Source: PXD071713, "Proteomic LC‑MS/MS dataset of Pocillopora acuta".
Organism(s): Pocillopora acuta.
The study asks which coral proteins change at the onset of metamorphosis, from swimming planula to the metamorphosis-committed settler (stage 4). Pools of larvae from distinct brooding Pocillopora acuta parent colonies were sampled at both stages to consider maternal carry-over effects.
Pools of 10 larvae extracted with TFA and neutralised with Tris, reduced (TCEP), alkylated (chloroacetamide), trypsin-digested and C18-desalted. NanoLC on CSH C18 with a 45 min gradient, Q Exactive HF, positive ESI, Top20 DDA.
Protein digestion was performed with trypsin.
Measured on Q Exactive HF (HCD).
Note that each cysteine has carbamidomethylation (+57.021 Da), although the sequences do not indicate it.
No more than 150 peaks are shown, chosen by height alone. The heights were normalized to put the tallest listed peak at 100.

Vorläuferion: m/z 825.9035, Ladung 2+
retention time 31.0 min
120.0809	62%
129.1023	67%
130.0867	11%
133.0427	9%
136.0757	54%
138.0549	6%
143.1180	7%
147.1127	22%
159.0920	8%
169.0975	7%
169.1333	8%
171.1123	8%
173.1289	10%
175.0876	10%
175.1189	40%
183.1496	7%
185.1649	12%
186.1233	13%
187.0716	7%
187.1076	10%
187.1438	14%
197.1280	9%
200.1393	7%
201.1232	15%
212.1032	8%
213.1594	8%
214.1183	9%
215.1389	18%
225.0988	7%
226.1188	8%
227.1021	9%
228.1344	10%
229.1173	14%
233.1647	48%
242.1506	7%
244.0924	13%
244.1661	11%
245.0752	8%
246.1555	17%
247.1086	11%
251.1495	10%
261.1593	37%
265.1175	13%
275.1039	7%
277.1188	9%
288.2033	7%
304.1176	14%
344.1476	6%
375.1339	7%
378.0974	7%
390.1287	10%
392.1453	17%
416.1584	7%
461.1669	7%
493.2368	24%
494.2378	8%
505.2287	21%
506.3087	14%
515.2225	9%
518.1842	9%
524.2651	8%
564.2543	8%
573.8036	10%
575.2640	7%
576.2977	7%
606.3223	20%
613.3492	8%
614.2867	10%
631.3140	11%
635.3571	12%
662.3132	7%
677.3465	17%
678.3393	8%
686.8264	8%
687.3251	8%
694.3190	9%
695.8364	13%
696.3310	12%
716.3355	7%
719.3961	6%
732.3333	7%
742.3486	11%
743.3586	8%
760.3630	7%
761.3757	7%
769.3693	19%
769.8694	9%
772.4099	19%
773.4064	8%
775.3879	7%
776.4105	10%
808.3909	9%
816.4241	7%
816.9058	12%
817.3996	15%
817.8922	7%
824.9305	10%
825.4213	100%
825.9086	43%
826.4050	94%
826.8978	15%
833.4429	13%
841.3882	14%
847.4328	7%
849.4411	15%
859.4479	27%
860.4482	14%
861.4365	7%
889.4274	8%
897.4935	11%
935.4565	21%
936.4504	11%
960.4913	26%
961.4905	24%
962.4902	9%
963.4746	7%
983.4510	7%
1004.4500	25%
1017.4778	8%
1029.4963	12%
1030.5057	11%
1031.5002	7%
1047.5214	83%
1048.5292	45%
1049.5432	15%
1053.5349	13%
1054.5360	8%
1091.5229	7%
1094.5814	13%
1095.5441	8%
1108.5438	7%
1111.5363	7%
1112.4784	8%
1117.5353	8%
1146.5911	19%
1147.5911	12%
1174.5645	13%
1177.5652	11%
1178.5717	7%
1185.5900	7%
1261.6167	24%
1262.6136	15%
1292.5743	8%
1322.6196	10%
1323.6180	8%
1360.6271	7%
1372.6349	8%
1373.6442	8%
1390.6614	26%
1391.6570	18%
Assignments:
175.1189: y1 +R
288.2033: y2 +L
506.3087: y4 +AF
635.3571: y5 +E
772.4099: y6 +H
859.4479: y7 +S
960.4913: y8 +T
1047.5214: y9 +S
524.2651: y9^2
1146.5911: y10 +V
573.8036: y10^2
1261.6167: y11 +D
631.3140: y11^2
1390.6614: y12 +E
695.8364: y12^2
769.3693: y13^2 +F
261.1593: b2 +LF
505.2287: b4 +ED
1373.6442: y12-NH3
686.8264: y12-H2O^2
687.3251: y12-NH3^2
760.3630: y13-H2O^2
564.2543: b10-H2O^2
233.1647: a2
816.9058: precursor-H2O^2
817.3996: precursor-NH3^2
825.9086: precursor^2
169.0975: internal VS-H2O
187.1076: internal VS
225.0988: internal SH
245.0752: internal ED
277.1188: internal FE
344.1476: internal EDV
392.1453: internal FED
120.0809: F immonium
769.8694: y13^2 13C
773.4064: y6 13C
860.4482: y7 13C
961.4905: y8 13C
962.4902: y8 13C2
1048.5292: y9 13C
1147.5911: y10 13C
1262.6136: y11 13C
1391.6570: y12 13C
First choice: LFEDVSTSHEAFLR [highly likely, 90%]
Modifications: none; Molecular formula: C74H111N19O24; Mass error: -7.6 ppm; Matched intensity: 39%; Cleavages seen: 12 of 13; Order taken from the database: A11-F12